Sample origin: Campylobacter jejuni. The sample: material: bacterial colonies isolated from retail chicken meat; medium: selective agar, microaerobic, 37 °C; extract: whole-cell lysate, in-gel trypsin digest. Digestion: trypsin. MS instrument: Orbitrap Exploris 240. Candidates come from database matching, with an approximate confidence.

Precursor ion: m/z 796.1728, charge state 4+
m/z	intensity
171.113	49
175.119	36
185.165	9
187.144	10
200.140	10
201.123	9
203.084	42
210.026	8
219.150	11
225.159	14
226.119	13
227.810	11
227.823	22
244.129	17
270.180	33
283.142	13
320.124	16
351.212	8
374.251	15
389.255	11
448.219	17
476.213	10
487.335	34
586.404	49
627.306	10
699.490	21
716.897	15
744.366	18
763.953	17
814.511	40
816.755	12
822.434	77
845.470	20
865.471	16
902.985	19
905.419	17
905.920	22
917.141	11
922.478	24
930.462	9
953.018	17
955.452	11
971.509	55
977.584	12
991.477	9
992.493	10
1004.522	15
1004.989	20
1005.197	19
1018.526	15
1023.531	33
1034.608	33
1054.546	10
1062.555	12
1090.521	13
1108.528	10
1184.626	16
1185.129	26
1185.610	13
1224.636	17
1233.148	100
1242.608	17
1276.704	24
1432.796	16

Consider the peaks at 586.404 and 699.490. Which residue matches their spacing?
Subtraction gives 113.086, which matches the residue mass of leucine or isoleucine (L/I) (113.084).

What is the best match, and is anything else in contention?
IGVFGDKPPFGYVDEKGVNQGYDIVLAKR
Estimated probability: 99%
Other candidates: -

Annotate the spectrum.
171.113 = b2, 175.119 = y1, 200.140 = int AK, 244.129 = int DK, 270.180 = b3, 320.124 = int FGD, 374.251 = y3, 448.219 = int FGDK, 487.335 = y4, 586.404 = y5, 699.490 = y6, 716.897 = y13++, 814.511 = y7, 822.434 = y22+++, 845.470 = y15++, 902.985 = y16++, 922.478 = y25+++, 971.509 = y26+++, 977.584 = y8, 1004.522 = y27+++, 1023.531 = y28+++, 1034.608 = y9, 1062.555 = y19++, 1184.626 = y21++, 1185.129 = y21++ M+1, 1224.636 = y22-NH3++, 1233.148 = y22++, 1276.704 = y11, 1432.796 = y13

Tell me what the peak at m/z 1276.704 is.
The m/z 1276.704 peak is y11, meaning the last 11 residues (NQGYDIVLAKR), charge 1+.